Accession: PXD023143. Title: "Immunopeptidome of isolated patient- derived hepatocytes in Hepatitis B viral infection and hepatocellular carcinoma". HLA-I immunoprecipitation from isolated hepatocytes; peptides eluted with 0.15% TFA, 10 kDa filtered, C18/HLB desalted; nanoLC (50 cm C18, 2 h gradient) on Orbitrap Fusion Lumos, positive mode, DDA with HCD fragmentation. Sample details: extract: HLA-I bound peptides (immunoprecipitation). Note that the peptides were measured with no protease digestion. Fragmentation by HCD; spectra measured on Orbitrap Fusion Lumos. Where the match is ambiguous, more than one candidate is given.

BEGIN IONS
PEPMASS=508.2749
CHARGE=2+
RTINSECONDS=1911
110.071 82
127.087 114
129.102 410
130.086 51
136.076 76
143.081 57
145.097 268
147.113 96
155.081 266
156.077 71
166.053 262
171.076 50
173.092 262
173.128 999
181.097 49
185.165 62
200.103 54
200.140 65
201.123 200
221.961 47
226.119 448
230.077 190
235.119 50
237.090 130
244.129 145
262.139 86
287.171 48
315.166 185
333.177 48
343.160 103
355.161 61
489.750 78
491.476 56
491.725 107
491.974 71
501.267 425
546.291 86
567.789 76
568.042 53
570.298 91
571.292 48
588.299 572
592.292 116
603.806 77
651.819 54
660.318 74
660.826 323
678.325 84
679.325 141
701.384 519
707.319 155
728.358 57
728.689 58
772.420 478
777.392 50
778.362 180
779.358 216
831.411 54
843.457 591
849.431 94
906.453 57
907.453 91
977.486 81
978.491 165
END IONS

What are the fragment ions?
129.10 = y1-H2O | 130.09 = y1-NH3 | 143.08 = AA internal | 145.10 = a2 | 147.11 = y1 | 155.08 = b2-H2O | 173.09 = b2 | 173.13 = LS-CO internal | 201.12 = LS internal | 226.12 = b3-H2O | 244.13 = b3 | 287.17 = a4 | 315.17 = b4 | 355.16 = PQE internal | 501.27 = y4 | 588.30 = y5 | 701.38 = y6 | 772.42 = y7 | 843.46 = y8

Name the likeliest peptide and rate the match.
ATAALSPQEK
Match confidence: very high

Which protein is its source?
Tensin-1 (TNS1, Q9HBL0), residues 553 to 562.